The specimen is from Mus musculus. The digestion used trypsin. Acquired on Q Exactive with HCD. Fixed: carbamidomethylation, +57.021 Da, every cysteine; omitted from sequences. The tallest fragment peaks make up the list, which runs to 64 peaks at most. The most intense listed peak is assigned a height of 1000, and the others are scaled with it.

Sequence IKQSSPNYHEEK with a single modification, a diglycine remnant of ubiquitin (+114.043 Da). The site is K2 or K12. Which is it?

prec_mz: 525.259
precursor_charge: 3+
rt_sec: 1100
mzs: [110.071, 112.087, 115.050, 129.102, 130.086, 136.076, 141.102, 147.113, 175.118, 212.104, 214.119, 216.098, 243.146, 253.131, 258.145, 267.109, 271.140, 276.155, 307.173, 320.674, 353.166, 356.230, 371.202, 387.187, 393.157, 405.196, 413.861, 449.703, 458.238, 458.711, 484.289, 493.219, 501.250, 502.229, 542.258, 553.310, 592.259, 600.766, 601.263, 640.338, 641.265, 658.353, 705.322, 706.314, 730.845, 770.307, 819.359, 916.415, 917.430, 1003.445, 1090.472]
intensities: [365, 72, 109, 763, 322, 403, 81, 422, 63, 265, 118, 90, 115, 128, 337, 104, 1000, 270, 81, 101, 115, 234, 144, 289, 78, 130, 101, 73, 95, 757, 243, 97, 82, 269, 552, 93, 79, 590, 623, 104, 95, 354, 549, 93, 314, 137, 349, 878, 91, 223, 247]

Assigned site K2: IK(gg)QSSPNYHEEK. The ions y7++ at 458.711, y4 at 542.258 and y7 at 916.415 fit K2 and not K12.

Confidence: very strong
Fragment assignments:
m/z 916.42: y7
m/z 129.10: y1-H2O
m/z 458.71: y7++
m/z 601.26: y10-NH3++
m/z 600.77: y10-H2O++
m/z 542.26: y4
m/z 705.32: y5
m/z 147.11: y1
m/z 136.08: Y immonium
m/z 110.07: H immonium
m/z 658.35: b5
m/z 819.36: y6
m/z 258.15: y2-H2O
m/z 130.09: y1-NH3
m/z 730.85: y11++
m/z 387.19: y3-H2O
m/z 276.16: y2
m/z 502.23: y8++
m/z 212.10: internal PN
m/z 1090.47: y9
m/z 484.29: b3
m/z 356.23: b2
m/z 1003.45: y8
m/z 371.20: internal K(gg)Q
m/z 770.31: internal PNYHEE
m/z 405.20: y3
m/z 353.17: y5++
m/z 640.34: b5-H2O
m/z 267.11: internal HE
m/z 320.67: b5-H2O++
m/z 493.22: y8-H2O++
m/z 458.24: internal K(gg)QS
m/z 641.27: internal PNYHE
m/z 553.31: b4-H2O
m/z 216.10: internal QS
m/z 449.70: y7-H2O++